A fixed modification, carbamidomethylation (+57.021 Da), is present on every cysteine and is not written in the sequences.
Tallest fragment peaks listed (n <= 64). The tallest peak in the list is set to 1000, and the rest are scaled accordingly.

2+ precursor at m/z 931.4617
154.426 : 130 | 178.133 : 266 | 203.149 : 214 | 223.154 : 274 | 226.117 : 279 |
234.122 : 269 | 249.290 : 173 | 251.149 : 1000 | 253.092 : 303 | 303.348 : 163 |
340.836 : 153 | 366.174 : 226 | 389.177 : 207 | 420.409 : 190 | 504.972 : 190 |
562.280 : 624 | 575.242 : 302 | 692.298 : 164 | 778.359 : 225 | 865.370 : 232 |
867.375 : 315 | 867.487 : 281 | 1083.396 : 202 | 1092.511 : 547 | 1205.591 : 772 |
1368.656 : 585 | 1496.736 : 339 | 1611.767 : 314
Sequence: LHDKYLNSITDETER[Dimethyl], probability 90%
PTMs: dimethylation on R15
Formula: C80H128N22O29
Precursor error: -6.9 ppm
Protein: Carbonic anhydrase 2 (Fjoh_4763, A5FAL3)
Location: 130-144
Taxon: Flavobacterium johnsoniae
Peak labels:
203.149: y1
562.280: y4
778.359: y6
1092.511: y9
1205.591: y10
1368.656: y11
1496.736: y12
1611.767: y13
251.149: b2
366.174: b3
223.154: a2
253.092: internal HD

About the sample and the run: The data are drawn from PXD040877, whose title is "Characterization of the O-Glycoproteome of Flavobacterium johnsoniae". In terms of species, the sample is from Flavobacterium johnsoniae UW101. Sample details: strain: UW101; material: soluble fraction; extract: SDS-PAGE gel bands, trypsin digest. Digestion of the proteins employed trypsin. Recorded on Orbitrap Fusion Lumos.